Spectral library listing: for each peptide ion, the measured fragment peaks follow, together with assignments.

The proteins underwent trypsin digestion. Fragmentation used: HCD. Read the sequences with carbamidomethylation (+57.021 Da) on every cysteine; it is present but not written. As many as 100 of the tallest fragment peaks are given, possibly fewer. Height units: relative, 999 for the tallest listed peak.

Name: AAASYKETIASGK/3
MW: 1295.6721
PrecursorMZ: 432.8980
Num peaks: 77
120.081 230
126.916 30
126.925 22
129.102 999 y1-H2O
130.086 130 y1-NH3
131.081 35 int(AS-CO)
136.075 252 Y immonium
141.065 17 int(AS-H2O)
141.102 17
143.081 377 b2
145.097 29
147.113 240 y1
157.133 27
159.077 61 int(AS)
159.113 20
169.097 54
171.112 18
175.118 93
183.150 24
186.123 33 a3
187.106 19 y2-NH3
199.001 21
199.180 18
201.121 17
204.134 151 y2
208.952 311
210.950 390
212.946 58
214.118 21 b3
223.107 105
240.133 60 int(KE-H2O)
258.144 28 int(KE)
273.157 20 y3-H2O
275.137 20
291.165 190 y3
304.129 18
320.918 121
322.916 106
344.190 20 y4-H2O
359.205 21
362.203 223 y4
375.170 22
376.701 139
400.248 28
408.729 20 y8-NH3++
417.236 128 y8++
423.727 32
424.228 71
447.249 22
458.308 26
475.287 73 y5
498.773 89 y9++
533.773 27 y10-NH3++
542.285 245 y10++
547.281 21 b11++
562.268 22
568.795 73 y11-H2O++
576.335 135 y6
577.805 357 y11++
579.274 22
588.346 91
589.320 179
604.317 28 y12-H2O++
613.322 165 y12++
655.338 108
660.368 21
680.339 27
687.365 58 y7-H2O
690.368 23
705.379 327 y7
717.397 84
718.370 74
736.389 59
765.405 23
767.362 25
822.401 31 b8
833.470 181 y8
Assignment confidence: 99%

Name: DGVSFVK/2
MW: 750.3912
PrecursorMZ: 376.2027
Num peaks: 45
120.081 84 F immonium
126.943 19
126.954 13
127.050 74
129.102 218 y1-H2O
130.086 126 y1-NH3
145.060 158 a2
147.113 312 y1
157.097 33 int(GV)
173.055 183 b2
197.630 22
197.650 13
199.181 11
207.112 87 int(SF-CO)
209.091 96
219.148 17
221.128 62
226.118 279
228.170 16 y2-H2O
235.107 248 int(SF)
237.086 15
244.130 65 a3
246.181 284 y2
254.111 31 b3-H2O
258.144 13
272.123 33 b3
276.156 13
289.153 12
303.375 18
309.682 12 y6-H2O++
316.163 55 int(VSF-H2O)
328.672 33
334.175 73 int(VSF)
341.143 15 b4-H2O
358.684 17
373.186 15
393.248 109 y3
405.250 12
462.275 14 y4-H2O
480.281 999 y4
502.325 17
561.339 11 y5-H2O
579.349 208 y5
636.372 113 y6
646.357 14
Assignment confidence: 99%

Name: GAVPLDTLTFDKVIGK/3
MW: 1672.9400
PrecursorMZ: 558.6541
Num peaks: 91
120.081 759 F immonium
126.948 57
129.065 159 b2
129.102 681 y1-H2O
130.086 146 y1-NH3
136.075 999
143.118 159
147.113 350 y1
157.134 55
159.091 124
166.085 132
169.132 48
171.112 115
175.118 55
177.101 135
183.112 249
183.149 475
185.164 63
186.123 53 y2-H2O
187.144 109
201.123 116
204.134 280 y2
207.112 803
211.144 190
215.138 107
216.097 59
217.078 39
219.148 66
226.117 36
227.101 41
228.133 256 b3
229.118 114
233.164 41
234.123 186
235.105 85
243.133 40
258.144 175
262.120 109
272.174 49
276.157 130
292.124 37
317.218 120 y3
326.169 235 int(PLD)
329.192 33
409.203 60
413.225 50
416.286 50 y4
427.219 129 int(PLDT)
454.269 40 y8++
474.288 48
482.943 367 y13+++
512.307 51
522.287 39
540.305 54 int(PLDTL)
544.383 40 y5
589.318 149
600.279 58
618.843 319 y11++
619.337 60
623.342 65
655.855 136
656.348 218
657.290 58
659.396 129 y6
675.385 261 y12++
704.404 44
710.874 138
711.370 272
714.897 70 y13-H2O++
717.417 42
719.877 109
723.912 622 y13++
786.319 56
806.470 180 y7
864.474 142
896.478 45
897.484 109
900.376 171
903.452 49
907.527 243 y8
920.471 56
948.439 50
993.520 148
1013.456 72
1020.602 63 y9
1031.538 60
1033.543 46
1121.647 114 y10
1130.613 58
1236.665 173 y11
1243.685 65
Assignment confidence: 99%

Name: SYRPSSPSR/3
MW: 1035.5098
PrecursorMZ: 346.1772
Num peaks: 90
120.081 155
126.917 41
126.933 34
129.102 891
129.113 42 R immonium
130.087 122
136.076 533 Y immonium
147.044 76
147.113 121
157.097 76 int(PS-CO)
157.109 36 y1-H2O
158.093 40 y1-NH3
169.097 24
169.134 47
173.129 27
175.119 463 y1
178.086 42
180.106 440 y3++
181.097 36
185.092 35 int(PS)
186.124 41
197.103 48
204.106 100 b3++
204.134 27
205.098 23
223.108 625 a2
223.133 26
225.631 26
226.155 36
234.145 119
238.634 33
240.134 25
245.123 35 y2-NH3
247.108 44
258.146 89
262.151 427 y2
269.018 91
270.193 93
271.192 34
275.175 26
282.152 42
287.144 45 b5-H2O++
293.017 38
297.692 32
299.027 29
303.147 114
311.183 40
315.665 46 y6++
316.660 26
320.172 48 int(YR)
341.193 99 y3-H2O
342.177 75 y3-NH3
351.203 30
359.204 999 y3
364.194 47
369.225 27
372.709 88
375.705 82
377.181 34
384.711 101 y7-H2O++
385.201 49 y7-NH3++
393.714 618 y7++
396.706 77
407.203 232 b3
428.227 262 y4-H2O
429.221 36
431.262 36
436.740 107
446.237 200 y4
457.234 103
462.233 72
466.242 44 y8-H2O++
467.282 25
475.246 664 y8++
476.257 31
497.248 42
533.273 94 y5
563.292 84 a5
573.280 269 b5-H2O
591.290 256 b5
612.305 38 y6-H2O
630.320 210 y6
646.304 35
650.325 117 a6
660.309 31 b6-H2O
664.313 177
678.321 112 b6
727.376 29
788.395 27
792.408 37
Assignment confidence: 99%

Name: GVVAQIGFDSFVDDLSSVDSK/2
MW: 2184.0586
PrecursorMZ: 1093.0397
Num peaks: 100
120.081 251 F immonium
126.944 121
126.958 44
129.102 289 a2
130.086 41 y1-NH3
136.064 46
136.076 240
143.118 34 int(VA-CO)
144.065 36
147.113 127 y1
152.057 39
157.098 224 b2
171.113 118 int(VA)
175.119 176
183.149 137
197.128 47
200.104 272 int(AQ)
201.123 44 int(LS)
211.143 270
214.156 50 int(QI-CO)
228.133 62
229.116 40 int(DL)
234.145 318 y2
242.150 145 int(QI)
256.166 769 b3
268.164 46
270.180 54 int(VVA)
272.170 64
284.126 41
298.140 58
299.170 355 int(VAQ)
299.208 118 a4
313.188 54 int(AQI)
316.155 50
318.181 57 int(IGF)
324.228 39
325.188 36
327.203 495 b4
344.149 48
349.171 352 y3
350.135 49 int(FDS)
353.219 116
356.193 154
361.183 120
381.212 155
392.181 51
410.241 48
427.262 52
433.210 52 int(IGFD)
438.235 135 b5-NH3
448.240 56 y4
455.261 316 b5
469.273 146
480.281 181
503.249 43
517.270 40
523.324 147
535.268 286 y5
540.348 45 a6
551.321 126 b6-NH3
568.345 202 b6
622.305 414 y6
628.342 394
661.281 64
723.327 45
735.393 270 y7
738.427 55
760.353 63
775.413 219
778.348 53
819.421 57
820.427 148
850.407 290 y8
856.385 45
907.435 46
921.427 75 y17-NH3++
965.441 398 y9
1007.501 113
1064.524 290 y10
1065.500 161
1084.531 50 precursor-NH3++
1151.541 115
1208.568 208
1211.566 161 y11
1280.599 72 y12-H2O
1295.612 314
1298.607 391 y12
1408.693 338
1413.637 380 y13
1560.687 191 y14
1561.704 205
1599.718 67 y15-H2O
1600.709 77 y15-NH3
1617.728 999 y15
1619.710 207
1730.817 292 y16
1731.780 189
1732.828 70
1841.865 55 y17-NH3
1842.863 68 y17-NH3 13C
Assignment confidence: 99%